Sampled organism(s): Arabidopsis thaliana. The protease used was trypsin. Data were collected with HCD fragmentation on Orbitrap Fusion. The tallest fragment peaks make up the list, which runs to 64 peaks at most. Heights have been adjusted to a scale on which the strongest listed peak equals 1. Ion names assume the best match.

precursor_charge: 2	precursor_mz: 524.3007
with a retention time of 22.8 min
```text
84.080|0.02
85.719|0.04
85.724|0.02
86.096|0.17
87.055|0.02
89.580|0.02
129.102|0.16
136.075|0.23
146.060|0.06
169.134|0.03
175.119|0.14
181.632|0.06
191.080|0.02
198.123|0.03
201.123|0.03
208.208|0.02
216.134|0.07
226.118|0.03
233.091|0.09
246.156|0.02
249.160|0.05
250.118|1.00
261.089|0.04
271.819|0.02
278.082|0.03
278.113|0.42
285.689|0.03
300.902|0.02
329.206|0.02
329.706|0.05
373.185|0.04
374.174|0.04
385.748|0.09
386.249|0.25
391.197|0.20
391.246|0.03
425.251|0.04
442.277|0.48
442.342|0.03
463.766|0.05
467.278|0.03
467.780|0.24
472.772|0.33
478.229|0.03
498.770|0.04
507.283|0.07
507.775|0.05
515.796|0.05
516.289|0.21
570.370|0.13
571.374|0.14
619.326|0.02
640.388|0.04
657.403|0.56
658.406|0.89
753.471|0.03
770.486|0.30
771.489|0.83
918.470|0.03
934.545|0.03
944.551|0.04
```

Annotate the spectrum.
175.119 [y1 +R], 246.156 [y2 +A], 442.277 [y4 +PV], 570.370 [y5 +K], 285.689 [y5 2+], 657.403 [y6 +S], 329.206 [y6 2+], 770.486 [y7 +L], 385.748 [y7 2+], 467.278 [y8 2+ +Y], 278.113 [b2 +NY], 391.197 [b3 +L], 478.229 [b4 +S], 425.251 [y4-NH3], 261.089 [b2-NH3], 373.185 [b3-H2O], 374.174 [b3-NH3], 87.055 [a1], 250.118 [a2], 198.123 [int(SK-H2O)], 201.123 [int(LS)], 216.134 [int(SK)], 84.080 [immonium K-NH3], 86.096 [immonium L/I], 136.075 [immonium Y]

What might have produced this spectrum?
NYLSKPVAR
Est. probability: 0.99